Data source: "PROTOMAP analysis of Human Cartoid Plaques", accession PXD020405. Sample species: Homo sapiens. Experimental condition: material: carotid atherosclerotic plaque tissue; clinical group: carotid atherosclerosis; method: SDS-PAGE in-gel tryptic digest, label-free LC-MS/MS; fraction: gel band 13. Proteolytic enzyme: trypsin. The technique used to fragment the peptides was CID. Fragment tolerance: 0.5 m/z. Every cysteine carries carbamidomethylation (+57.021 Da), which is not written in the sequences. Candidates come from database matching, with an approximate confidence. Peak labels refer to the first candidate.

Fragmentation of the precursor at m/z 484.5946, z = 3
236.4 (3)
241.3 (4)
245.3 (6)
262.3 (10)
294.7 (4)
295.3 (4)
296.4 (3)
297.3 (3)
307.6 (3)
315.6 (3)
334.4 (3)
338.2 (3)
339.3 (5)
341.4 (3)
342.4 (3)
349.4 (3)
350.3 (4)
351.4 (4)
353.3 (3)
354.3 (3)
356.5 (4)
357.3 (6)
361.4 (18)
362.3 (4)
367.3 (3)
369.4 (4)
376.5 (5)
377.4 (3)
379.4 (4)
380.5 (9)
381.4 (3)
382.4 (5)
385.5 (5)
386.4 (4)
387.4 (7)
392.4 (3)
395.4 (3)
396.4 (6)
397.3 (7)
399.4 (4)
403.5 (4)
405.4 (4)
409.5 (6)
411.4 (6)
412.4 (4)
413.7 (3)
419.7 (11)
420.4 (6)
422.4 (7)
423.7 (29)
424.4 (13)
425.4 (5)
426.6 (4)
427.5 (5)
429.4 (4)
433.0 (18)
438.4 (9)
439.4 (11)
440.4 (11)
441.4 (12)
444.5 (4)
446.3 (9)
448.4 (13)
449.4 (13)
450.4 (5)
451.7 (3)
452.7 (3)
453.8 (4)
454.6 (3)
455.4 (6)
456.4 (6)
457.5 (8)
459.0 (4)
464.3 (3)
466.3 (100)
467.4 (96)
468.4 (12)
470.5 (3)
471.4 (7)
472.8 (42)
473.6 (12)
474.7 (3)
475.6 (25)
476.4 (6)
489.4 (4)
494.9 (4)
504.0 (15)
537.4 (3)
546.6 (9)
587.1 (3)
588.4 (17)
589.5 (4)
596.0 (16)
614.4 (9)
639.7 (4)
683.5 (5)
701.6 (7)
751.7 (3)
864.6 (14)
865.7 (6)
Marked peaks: y2 262.3, y3 361.4, y3 isotope 362.3, y7^2+ 419.7, b8^2+ 433.0, b4 446.3, b9-H2O^2+ 473.6, y4 489.4, y9^2+ 504.0, b10^2+ 546.6, y5 588.4, y5 isotope 589.5, b11^2+ 596.0, b6 614.4, b8 864.6, b8 isotope 865.7
Top candidate: QGIFPASYVQVSR
Assignment confidence: 99%
PTMs: none | Elemental formula: C66H102N18O19 | Theoretical neutral mass: 1450.7569 Da | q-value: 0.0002 | Protein match: Vinexin (SORBS3, O60504) | Protein's organism: Homo sapiens | Observed mass: 1450.762 Da